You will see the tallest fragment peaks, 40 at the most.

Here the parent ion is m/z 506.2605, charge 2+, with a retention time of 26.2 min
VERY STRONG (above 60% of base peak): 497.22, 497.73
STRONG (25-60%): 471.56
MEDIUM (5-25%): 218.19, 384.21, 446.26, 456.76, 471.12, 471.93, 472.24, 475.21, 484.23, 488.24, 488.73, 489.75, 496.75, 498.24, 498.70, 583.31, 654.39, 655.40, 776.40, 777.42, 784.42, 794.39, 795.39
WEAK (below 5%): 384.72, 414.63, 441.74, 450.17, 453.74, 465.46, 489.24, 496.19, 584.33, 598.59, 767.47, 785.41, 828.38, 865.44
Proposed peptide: EDLAHVEAK
Match confidence: high, 99%
Modified residues: none
Formula: C43H70N12O16
Theoretical neutral mass: 1010.5033 Da
Matched intensity: 37%
Bonds covered: 6 of 8
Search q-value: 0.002
Measured neutral mass: 1010.506 Da
Labelled peaks: y2 218.19; y4 446.26; y5 583.31; y6 654.39; y7 767.47; y7^2+ 384.21; y8^2+ 441.74; b7 794.39; b7-18 776.40; p-18^2+ 497.22; y5 M+1 584.33; b7 M+1 795.39

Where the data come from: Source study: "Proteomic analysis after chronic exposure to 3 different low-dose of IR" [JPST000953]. Conditions of this sample: organism: Oryzias latipes; material: whole body. Digest: trypsin. Fragment tolerance: 0.5 m/z.